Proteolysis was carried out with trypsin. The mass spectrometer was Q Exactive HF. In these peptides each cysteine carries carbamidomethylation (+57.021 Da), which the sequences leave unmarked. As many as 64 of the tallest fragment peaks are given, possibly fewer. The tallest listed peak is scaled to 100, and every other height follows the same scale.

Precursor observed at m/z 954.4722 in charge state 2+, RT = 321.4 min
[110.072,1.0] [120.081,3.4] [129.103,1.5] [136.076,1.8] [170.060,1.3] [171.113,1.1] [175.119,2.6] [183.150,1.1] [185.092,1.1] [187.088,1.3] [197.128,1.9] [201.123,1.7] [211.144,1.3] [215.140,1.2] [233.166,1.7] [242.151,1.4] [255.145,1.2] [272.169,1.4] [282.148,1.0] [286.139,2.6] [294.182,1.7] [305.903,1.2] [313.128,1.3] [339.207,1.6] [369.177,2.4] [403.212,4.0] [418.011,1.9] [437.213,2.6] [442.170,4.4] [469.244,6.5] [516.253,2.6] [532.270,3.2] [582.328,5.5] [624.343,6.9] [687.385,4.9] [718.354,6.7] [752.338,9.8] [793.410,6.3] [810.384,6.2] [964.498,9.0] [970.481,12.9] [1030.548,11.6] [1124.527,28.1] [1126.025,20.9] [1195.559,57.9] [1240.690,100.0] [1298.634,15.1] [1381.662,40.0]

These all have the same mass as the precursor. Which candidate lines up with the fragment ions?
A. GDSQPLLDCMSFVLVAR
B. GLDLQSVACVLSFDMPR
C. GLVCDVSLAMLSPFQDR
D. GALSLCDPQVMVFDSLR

Result: B, GLDLQSVACVLSFDMPR.

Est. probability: 99%
Peak identities:
| m/z | ion |
|---|---|
| 1195.559 | y10 |
| 1381.662 | y12 |
| 1124.527 | y9 |
| 752.338 | y6 |
| 964.498 | y8 |
| 403.212 | y3 |
| 120.081 | imm. F |
| 175.119 | y1 |
| 286.139 | b3 |
| 272.169 | y2 |
| 255.145 | y2-NH3 |
| 171.113 | b2 |